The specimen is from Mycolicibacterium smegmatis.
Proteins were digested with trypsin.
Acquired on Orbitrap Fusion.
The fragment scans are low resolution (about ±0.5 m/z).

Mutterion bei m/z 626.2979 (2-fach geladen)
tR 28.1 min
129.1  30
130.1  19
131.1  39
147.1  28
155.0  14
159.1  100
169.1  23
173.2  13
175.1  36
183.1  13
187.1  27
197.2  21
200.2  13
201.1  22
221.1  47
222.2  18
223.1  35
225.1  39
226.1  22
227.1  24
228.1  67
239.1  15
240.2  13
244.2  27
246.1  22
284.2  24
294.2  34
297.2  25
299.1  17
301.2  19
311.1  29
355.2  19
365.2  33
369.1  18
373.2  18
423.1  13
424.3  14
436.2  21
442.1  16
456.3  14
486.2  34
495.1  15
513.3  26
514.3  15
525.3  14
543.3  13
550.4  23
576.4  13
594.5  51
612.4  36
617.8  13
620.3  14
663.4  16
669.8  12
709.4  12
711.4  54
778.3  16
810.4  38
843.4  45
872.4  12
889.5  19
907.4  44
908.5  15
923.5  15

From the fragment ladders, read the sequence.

The precursor is at m/z 626.2979, its charge is 2+, and its neutral mass is 1250.581 Da.

y ladder as read from the C-terminus, with water plus a proton (19.018) as the base:
y1 147.1: +128.1 = K/Q
y2 294.2: +147.1 = possibly F, or M(+15.99)
y3 365.2: +71.0 = A
y4 436.2: +71.0 = A
y5 550.4: +114.2 = N
y6 663.4: +113.0 = L/I
y7 778.3: +114.9 = D
y8 907.4: +129.1 = E
Remaining mass between the last y ion and MH+: 344.2 = an open gap

The b-ion series, read from the N-terminus, with a start of 1.007 (one proton):
b2 159.1: +158.1 = a gap that could be A + S, or G + T
b3 246.1: +87.0 = S

The complement of y 907.4 lies 99.1 from b 246.1: V

So far the sequence reads [158.1]SVEDLNAA[147.1](K/Q), with masses in place of the unread parts. Mass does not tell L from I, so L stands for either.

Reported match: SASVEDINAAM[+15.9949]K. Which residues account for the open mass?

158.1 = SA (calculated 158.069)
147.1 = M[+15.9949] (calculated 147.035)
Calculated mass 1250.581 Da; observed 1250.581 Da.

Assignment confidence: almost certain
Assignments:
ion	m/z
b2	159.1
b3-H2O	228.1
y8	907.4
a2	131.1
y2	294.2
y3	365.2
y1-H2O	129.1
y1	147.1
y5	550.4
b3	246.1
y4	436.2
y6	663.4
y7	778.3
y8 iso1	908.5
b5-H2O	456.3